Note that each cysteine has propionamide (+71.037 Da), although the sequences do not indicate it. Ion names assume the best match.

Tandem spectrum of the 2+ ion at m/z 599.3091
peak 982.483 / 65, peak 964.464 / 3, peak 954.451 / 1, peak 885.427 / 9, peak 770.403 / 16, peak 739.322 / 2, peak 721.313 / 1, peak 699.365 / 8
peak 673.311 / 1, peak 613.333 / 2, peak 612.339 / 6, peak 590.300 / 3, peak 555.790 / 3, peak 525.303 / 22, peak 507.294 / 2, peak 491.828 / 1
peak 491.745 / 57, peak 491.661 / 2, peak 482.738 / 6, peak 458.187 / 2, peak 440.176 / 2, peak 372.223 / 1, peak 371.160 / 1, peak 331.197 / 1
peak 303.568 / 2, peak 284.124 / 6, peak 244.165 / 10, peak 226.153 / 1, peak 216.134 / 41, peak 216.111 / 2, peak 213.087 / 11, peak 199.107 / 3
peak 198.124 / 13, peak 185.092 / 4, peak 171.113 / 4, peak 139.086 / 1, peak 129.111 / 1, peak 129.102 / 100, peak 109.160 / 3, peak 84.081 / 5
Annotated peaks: 244.17 -> y2 +PK; 331.20 -> y3 +S; 525.30 -> y5 +PP; 612.34 -> y6 +S; 699.37 -> y7 +S; 770.40 -> y8 +A; 885.43 -> y9 +D; 982.48 -> y10 +P; 491.75 -> y10++; 555.79 -> y11++ +K; 216.13 -> b2 +SK; 673.31 -> b7; 954.45 -> b10 +PPS; 129.10 -> y1-H2O; 226.15 -> y2-H2O; 507.29 -> y5-H2O; 964.46 -> y10-H2O; 482.74 -> y10-H2O++; 198.12 -> b2-H2O; 199.11 -> b2-NH3; 590.30 -> prec-H2O++; 185.09 -> internal-SP; 213.09 -> internal-PD; 284.12 -> internal-PDA; 458.19 -> internal-PDASS; 84.08 -> immonium K-NH3
ID: SKPDASSPPSPK
Confidence: 99%
Mods: none
Molecular formula: C51H84N14O19
Precursor mass error: -0.1 ppm
Cleavages seen: 9 of 11
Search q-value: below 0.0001
Protein: Calnexin (CANX, A7Z066)
Location: 47-58
Species: Bos taurus
Observed mass: 1196.604 Da
Order not fixed by the main ion series: P11-K12

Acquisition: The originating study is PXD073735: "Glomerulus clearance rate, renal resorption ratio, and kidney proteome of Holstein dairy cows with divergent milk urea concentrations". The biological material was derived from Bos taurus. Recorded for this sample: strain: German Holstein; material: kidney cortex and medulla; medium: total mixed ration, 15% crude protein. Digest: trypsin. Measurements were performed with Q Exactive HF as the instrument.